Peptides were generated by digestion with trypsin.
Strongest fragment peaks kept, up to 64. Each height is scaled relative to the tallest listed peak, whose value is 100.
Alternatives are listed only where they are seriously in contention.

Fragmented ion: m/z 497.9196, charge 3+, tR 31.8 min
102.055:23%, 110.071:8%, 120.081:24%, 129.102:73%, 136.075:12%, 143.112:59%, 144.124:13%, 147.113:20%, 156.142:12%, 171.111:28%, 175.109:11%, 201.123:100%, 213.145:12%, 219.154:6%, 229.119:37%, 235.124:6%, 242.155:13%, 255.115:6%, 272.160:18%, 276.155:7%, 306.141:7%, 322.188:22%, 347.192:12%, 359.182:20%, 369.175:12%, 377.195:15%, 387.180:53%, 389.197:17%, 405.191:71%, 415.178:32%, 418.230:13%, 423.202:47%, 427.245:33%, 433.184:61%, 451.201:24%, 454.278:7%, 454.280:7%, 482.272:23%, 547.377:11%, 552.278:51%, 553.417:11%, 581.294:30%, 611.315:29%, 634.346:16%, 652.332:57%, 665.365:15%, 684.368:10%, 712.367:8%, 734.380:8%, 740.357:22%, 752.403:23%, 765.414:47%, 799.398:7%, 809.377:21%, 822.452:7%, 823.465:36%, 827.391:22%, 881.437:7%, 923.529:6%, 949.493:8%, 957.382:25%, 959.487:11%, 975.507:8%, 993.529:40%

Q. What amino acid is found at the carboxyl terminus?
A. Arginine, symbol R.

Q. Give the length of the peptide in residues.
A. 12 residues in total.

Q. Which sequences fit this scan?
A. DRPIEESLTEFR
Estimated confidence: very strong
Other possibilities: nothing close

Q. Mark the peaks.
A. 102.055 [E immonium]; 120.081 [F immonium]; 322.188 [y2]; 405.191 [b7-H2O²⁺]; 454.278 [a4]; 482.272 [b4]; 552.278 [y4]; 611.315 [b5]; 665.365 [y5]; 712.367 [a6]; 734.380 [y6-H2O]; 740.357 [b6]; 799.398 [a7]; 809.377 [b7-H2O]; 827.391 [b7]; 881.437 [y7]

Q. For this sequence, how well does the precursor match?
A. Referenced to the computed m/z of 497.9195, the error is +0.3 ppm.

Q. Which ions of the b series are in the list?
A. b4, b5, b6 and b7.